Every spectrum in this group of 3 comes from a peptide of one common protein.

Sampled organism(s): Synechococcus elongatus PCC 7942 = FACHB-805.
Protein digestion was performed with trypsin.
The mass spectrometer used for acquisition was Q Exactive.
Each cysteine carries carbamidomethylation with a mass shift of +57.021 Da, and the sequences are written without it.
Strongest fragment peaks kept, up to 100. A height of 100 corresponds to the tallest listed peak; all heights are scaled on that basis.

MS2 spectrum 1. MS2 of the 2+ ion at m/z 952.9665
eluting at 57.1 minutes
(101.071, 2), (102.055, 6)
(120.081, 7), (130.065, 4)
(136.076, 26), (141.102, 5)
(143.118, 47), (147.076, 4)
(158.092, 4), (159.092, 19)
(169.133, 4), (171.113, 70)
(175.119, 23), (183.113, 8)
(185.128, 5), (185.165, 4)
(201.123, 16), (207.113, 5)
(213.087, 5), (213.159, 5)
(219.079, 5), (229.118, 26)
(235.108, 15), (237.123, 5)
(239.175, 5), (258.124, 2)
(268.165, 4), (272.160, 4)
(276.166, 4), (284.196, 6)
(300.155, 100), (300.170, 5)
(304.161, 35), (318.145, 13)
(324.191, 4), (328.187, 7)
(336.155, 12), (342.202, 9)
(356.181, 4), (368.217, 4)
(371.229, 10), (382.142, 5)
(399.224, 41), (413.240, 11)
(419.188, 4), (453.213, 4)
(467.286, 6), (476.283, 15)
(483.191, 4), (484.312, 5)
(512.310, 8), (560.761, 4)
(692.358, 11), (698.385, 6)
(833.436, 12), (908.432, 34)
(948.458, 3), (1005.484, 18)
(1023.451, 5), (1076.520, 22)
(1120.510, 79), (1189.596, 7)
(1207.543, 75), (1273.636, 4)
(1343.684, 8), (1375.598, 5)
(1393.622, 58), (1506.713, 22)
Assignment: AVEVLWSPDSESESLTR
Probability: 99%
Could also be: none
Ion assignments:
mz,ion
102.06,imm(E)
143.12,a2
158.09,y1-NH3
159.09,imm(W)
171.11,b2
175.12,y1
183.11,internal SL-H2O
185.17,internal VL-CO
201.12,internal SL
213.09,internal PD
213.16,internal VL
229.12,internal VE
272.16,a3
276.17,y2
300.16,b3
300.17,internal LW
324.19,internal EVL-H2O
328.19,internal VEV
342.20,internal EVL
371.23,a4
399.22,b4
476.28,y4
484.31,a5
512.31,b5
560.76,y10²⁺
692.36,y6
698.39,b6
908.43,y8
1023.45,y9
1120.51,y10
1207.54,y11
1393.62,y12
1506.71,y13

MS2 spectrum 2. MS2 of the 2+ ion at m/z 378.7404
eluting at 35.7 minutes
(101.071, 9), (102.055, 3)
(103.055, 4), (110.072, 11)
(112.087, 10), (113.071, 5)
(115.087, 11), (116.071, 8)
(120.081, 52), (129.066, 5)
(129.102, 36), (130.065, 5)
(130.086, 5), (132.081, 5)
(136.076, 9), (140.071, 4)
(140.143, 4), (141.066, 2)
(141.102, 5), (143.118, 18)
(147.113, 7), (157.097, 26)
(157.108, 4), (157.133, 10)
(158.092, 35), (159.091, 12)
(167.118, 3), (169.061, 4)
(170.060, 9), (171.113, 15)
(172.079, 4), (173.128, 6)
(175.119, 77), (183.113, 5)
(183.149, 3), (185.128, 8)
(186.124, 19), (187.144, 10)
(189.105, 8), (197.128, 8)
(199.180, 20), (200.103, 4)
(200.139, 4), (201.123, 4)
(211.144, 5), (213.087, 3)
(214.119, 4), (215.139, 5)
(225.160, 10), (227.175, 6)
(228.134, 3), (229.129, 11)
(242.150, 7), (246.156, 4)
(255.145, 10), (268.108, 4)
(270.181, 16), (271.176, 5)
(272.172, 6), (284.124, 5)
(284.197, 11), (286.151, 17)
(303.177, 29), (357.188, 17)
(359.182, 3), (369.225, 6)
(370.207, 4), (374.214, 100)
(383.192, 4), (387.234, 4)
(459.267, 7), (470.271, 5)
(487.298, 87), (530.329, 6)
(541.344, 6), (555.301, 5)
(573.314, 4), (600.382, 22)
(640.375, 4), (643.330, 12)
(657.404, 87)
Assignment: VGLLAGAR
Probability: 99%
Could also be: none
Ion assignments:
mz,ion
101.07,internal AG-CO
112.09,imm(R-NH3)
129.07,internal AG
129.10,a2
143.12,internal GL-CO
157.10,b2
157.11,y1-H2O
157.13,internal LA-CO
158.09,y1-NH3
171.11,internal GL
175.12,y1
185.13,internal LA
199.18,internal LL-CO
200.10,internal AGA
227.18,internal LL
229.13,y2-NH3
242.15,internal LAG
246.16,y2
270.18,b3
284.20,internal GLL
286.15,y3-NH3
303.18,y3
357.19,y4-NH3
374.21,y4
470.27,y5-NH3
487.30,y5
600.38,y6
640.38,y7-NH3
657.40,y7

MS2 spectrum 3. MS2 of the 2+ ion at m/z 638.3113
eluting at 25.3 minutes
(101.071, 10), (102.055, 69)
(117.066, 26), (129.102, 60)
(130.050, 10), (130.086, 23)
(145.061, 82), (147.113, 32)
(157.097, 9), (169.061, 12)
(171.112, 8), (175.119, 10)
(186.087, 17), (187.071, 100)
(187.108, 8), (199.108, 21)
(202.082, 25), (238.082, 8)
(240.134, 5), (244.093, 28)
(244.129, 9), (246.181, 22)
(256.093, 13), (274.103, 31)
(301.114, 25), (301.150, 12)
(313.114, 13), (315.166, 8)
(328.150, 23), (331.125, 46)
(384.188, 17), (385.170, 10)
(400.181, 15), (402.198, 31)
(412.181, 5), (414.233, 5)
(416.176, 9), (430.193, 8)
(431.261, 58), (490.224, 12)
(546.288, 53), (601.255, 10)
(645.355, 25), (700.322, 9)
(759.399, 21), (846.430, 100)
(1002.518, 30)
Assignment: SGEGVSNVDGQVK
Probability: 99%
Could also be: none
Ion assignments:
mz,ion
101.07,imm(Q)
102.06,imm(E)
117.07,a2
129.10,y1-H2O
130.09,y1-NH3
145.06,b2
147.11,y1
157.10,internal GV
169.06,internal GE-H2O
186.09,internal GQ
187.07,internal GE
187.11,internal VS
202.08,internal SN
244.09,internal GEG
244.13,internal GVS
246.18,y2
256.09,b3-H2O
274.10,b3
301.11,internal DGQ
301.15,internal VSN
313.11,b4-H2O
331.13,b4
400.18,internal VDGQ
402.20,a5
412.18,b5-H2O
414.23,y4-NH3
416.18,internal SNVD
430.19,b5
431.26,y4
546.29,y5
645.36,y6
759.40,y7
846.43,y8
1002.52,y10

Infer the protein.
DUF1517 domain-containing protein (Synpcc7942_1059, Q31PD0).

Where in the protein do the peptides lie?
VGLLAGAR (132-139), SGEGVSNVDGQVK (209-221), AVEVLWSPDSESESLTR (281-297).

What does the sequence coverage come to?
Sequence coverage: 38/310 residues, 12%.